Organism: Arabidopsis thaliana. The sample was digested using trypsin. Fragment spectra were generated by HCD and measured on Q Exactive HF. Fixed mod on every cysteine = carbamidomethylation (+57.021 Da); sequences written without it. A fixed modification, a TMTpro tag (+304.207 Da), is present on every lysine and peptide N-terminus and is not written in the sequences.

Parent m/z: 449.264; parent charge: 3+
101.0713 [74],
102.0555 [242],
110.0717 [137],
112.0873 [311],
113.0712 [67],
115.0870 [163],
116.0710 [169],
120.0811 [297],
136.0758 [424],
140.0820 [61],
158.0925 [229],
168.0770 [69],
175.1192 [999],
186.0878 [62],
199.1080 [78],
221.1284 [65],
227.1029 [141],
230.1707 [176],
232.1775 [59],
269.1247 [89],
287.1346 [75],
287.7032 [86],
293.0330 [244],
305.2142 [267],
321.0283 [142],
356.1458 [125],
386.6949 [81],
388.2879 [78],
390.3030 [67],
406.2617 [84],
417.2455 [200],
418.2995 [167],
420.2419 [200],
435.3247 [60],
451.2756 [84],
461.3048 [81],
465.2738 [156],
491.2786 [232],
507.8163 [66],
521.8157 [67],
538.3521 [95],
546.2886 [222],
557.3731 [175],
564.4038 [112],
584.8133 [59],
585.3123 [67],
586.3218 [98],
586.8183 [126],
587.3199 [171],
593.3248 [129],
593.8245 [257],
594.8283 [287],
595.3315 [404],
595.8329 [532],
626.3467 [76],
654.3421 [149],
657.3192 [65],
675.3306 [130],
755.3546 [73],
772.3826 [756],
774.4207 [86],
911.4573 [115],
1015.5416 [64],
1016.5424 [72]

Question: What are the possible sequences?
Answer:
#1 LRPEELER (0.99)

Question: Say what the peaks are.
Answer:
  102.0555 immonium E
  112.0873 immonium R-NH3
  158.0925 y1-NH3
  175.1192 y1
  287.1346 y2-NH3
  287.7032 b2 2+
  305.2142 whole tag
  356.1458 int PEE
  386.6949 y6 2+
  390.3030 a1
  417.2455 y3
  418.2995 b1
  465.2738 b5 2+
  521.8157 b6 2+
  546.2886 y4
  557.3731 b2-NH3
  657.3192 y5-H2O
  675.3306 y5
  755.3546 y6-NH3
  772.3826 y6
  911.4573 y7-NH3

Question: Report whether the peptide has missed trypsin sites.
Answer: None.